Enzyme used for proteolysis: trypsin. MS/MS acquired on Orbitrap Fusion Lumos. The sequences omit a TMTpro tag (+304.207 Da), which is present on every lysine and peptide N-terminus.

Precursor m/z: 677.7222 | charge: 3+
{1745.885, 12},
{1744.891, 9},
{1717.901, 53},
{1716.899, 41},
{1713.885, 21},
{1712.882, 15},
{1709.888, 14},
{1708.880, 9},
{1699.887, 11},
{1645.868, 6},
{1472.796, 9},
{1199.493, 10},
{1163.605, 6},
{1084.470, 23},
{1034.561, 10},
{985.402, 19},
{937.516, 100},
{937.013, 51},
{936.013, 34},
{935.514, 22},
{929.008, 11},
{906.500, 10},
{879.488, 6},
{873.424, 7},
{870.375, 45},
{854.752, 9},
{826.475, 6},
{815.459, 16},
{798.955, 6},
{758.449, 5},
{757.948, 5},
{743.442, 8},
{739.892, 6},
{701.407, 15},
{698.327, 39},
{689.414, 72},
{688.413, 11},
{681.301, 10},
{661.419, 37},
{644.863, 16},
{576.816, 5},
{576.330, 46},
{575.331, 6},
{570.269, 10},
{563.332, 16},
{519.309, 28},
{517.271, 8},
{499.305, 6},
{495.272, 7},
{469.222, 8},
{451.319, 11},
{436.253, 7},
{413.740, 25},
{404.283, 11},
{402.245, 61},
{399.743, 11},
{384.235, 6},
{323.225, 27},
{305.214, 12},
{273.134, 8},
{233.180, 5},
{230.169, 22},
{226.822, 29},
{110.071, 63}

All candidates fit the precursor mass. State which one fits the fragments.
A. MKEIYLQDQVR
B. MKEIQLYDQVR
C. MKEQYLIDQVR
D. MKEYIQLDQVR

C
Series b and y, matched ions: 10 for A, 10 for B, 14 for C and 11 for D.

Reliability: 0.99
Annotated peaks:
305.214,cleaved tag
384.235,y3-H2O
402.245,y3
436.253,b1
499.305,b3++
517.271,y4
563.332,b4++
644.863,b5++
701.407,b6++
743.442,y6
757.948,b7++
758.449,b7++ M+1
815.459,b8++
879.488,b9++
906.500,y7
1034.561,y8
1163.605,y9